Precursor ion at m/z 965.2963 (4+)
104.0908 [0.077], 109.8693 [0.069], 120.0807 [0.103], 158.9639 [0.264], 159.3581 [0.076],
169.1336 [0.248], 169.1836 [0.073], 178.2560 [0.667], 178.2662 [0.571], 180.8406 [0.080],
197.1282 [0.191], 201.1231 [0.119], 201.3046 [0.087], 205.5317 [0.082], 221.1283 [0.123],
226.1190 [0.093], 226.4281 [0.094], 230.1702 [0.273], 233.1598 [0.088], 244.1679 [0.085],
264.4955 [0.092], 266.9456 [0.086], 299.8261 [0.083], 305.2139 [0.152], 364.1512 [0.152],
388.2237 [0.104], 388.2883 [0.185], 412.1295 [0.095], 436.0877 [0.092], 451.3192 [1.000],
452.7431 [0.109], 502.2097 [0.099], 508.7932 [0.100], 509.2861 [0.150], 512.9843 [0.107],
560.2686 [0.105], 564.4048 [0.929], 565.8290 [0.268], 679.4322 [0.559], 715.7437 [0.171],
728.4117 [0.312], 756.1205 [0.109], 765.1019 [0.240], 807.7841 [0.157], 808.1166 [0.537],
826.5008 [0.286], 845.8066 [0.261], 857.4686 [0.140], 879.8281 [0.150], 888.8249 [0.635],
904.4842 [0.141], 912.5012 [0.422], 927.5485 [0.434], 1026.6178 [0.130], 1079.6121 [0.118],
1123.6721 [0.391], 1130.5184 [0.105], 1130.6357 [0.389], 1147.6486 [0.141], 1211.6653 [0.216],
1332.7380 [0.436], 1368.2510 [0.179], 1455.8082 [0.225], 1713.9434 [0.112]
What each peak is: 451.32 y_1 +K[TMTpro], 564.40 y_2 +L, 679.43 y_3 +D, 826.50 y_4 +F, 927.55 y_5 +T, 1026.62 y_6 +V, 1123.67 y_7 +P, 715.74 y_13^3+, 388.22 b_4^2+, 904.48 b_5 +E, 452.74 b_5^2+, 509.29 b_6^2+ +I, 1130.64 b_7 +L, 565.83 b_7^2+, 1455.81 b_10 +PLD, 728.41 b_10^2+, 857.47 b_12^2+ +Q[Deamidated]E, 765.10 b_14^3+ +K[TMTpro]F, 1211.67 b_15^2+ +E, 808.12 b_15^3+, 845.81 b_16^3+ +L, 1332.74 b_17^2+ +E, 888.82 b_17^3+, 1368.25 b_18^2+ +A, 912.50 b_18^3+, 169.13 int PV-28, 197.13 int PV, 201.12 int VT, 364.15 int TFD, 560.27 int PVTFD, 120.08 immonium F, 305.21 cleaved tag
Best match: [TMTpro]-GRQEEILPLDQ[Deamidated]EK[TMTpro]FELEAPVTFDLK[TMTpro] (favoured); [TMTpro]-GRQEEILPLDQEK[TMTpro]FELEAPVTFDLK[TMTpro] with an M+1 precursor (outside chance)
From protein: Isoform 3 of Titin (Ttn, A2ASS6-3)
Residues: 4499-4523
Protein's organism: Mus musculus
Neutral mass: 3857.156 Da

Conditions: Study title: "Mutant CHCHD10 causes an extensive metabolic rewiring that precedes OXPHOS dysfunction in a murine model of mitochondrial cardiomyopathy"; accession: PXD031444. The sample was taken from Mus musculus. Sample details: material: heart. Peptides were produced with trypsin as the protease. The mass spectrometer used was Orbitrap Fusion Lumos, with HCD as the fragmentation method.